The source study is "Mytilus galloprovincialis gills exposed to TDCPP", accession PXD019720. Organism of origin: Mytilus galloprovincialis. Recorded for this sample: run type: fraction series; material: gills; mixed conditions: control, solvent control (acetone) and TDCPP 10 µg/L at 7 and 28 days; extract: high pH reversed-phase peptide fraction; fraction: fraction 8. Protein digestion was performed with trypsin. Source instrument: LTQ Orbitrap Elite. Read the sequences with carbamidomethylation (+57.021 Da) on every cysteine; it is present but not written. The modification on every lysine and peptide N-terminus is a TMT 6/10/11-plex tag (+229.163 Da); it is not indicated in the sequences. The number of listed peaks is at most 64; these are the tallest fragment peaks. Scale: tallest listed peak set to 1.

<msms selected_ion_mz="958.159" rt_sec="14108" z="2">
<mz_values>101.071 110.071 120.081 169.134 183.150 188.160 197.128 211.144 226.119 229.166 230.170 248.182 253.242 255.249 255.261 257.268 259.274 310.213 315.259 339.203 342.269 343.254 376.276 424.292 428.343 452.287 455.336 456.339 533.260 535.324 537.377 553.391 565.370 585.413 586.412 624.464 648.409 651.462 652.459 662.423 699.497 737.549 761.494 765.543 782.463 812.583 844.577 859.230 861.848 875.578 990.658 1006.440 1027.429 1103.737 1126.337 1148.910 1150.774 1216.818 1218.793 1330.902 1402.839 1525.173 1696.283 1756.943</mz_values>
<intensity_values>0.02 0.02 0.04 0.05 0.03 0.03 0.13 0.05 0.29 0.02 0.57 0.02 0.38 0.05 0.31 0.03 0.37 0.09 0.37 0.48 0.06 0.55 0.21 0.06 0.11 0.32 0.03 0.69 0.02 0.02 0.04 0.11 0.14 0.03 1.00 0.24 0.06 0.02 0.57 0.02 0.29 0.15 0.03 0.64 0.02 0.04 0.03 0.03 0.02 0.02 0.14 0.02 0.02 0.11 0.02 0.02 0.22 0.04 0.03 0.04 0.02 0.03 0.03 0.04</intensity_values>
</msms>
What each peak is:
- 101.07: immonium Q
- 169.13: int PV-28
- 183.15: int LP-28
- 197.13: int PV
- 211.14: int LP
- 226.12: int PQ
- 230.17: tag ion
- 310.21: int LPV
- 315.26: a1
- 339.20: int IPQ
- 343.25: b1
- 376.28: y1
- 428.34: a2
- 452.29: int IPQL
- 456.34: b2
- 535.32: int PVIPQ
- 553.39: b3
- 565.37: int PQLII
- 586.41: y3
- 624.46: a4
- 648.41: int PVIPQL
- 652.46: b4
- 662.42: int PQLIIP
- 699.50: y4
- 737.55: a5
- 765.54: b5
- 812.58: y5
- 990.66: b7
- 1103.74: b8
- 1150.77: y8
- 1216.82: b9
Proposed sequence: ILPVIPQLIIPIK
Confidence: very strong
Elemental formula: C89[13C]8H169N17[15N]2O19 | Monoisotopic mass: 1914.3051 Da | Source protein: Uncharacterized protein (MGAL_10B018108, A0A8B6ES13) | Species: Mytilus galloprovincialis | Observed mass: 1914.303 Da | Residues the ladder does not order: P6-Q7, P11-I12